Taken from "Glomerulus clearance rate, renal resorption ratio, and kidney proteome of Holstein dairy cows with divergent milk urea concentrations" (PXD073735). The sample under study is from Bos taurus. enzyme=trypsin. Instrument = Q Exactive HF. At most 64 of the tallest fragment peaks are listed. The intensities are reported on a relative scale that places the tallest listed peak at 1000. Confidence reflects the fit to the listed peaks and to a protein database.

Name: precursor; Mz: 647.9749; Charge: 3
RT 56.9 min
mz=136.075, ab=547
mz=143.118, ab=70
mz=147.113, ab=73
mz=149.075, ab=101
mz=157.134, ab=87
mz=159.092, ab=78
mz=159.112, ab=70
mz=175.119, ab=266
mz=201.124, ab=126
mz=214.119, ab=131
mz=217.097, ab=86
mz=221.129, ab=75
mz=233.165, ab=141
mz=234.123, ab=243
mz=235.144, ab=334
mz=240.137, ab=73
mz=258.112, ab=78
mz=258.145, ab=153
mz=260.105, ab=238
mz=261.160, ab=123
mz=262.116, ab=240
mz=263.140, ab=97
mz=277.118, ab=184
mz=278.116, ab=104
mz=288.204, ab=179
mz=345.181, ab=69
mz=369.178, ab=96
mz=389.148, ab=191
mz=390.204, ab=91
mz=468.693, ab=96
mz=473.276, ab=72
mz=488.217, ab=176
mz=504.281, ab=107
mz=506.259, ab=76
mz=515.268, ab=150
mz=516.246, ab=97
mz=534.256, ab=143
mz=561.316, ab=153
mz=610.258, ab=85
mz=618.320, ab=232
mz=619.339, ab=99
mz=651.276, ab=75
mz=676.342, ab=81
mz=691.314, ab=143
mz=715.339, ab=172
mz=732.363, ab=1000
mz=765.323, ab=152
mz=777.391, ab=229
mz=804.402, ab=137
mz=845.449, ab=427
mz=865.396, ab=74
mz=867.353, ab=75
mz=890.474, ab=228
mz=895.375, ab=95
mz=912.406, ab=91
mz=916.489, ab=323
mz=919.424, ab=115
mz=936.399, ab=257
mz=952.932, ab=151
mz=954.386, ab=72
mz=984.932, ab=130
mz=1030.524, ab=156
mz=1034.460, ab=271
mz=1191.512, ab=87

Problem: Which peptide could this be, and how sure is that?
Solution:
  MQEVYNFNAINNSEIR (prob. 0.99)

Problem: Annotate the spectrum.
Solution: imm. Y (136.075), y1 (175.119), internal-VY-28 (235.144), b2 (260.105), internal-VY (263.140), internal-YN (278.116), y2 (288.204), b3 (389.148), b4 (488.217), y4 (504.281), y5 (618.320), b5 (651.276), y6-17 (715.339), y6 (732.363), b6 (765.323), y13^2 (777.391), y7 (845.449), b7-17 (895.375), b7 (912.406), y8 (916.489), y9 (1030.524)
Probably mixed in: NFDDIQDSWR (2+, m/z 648.28): b2 (262.116), y5 (691.314), y6 (804.402), y7 (919.424), y8 (1034.460)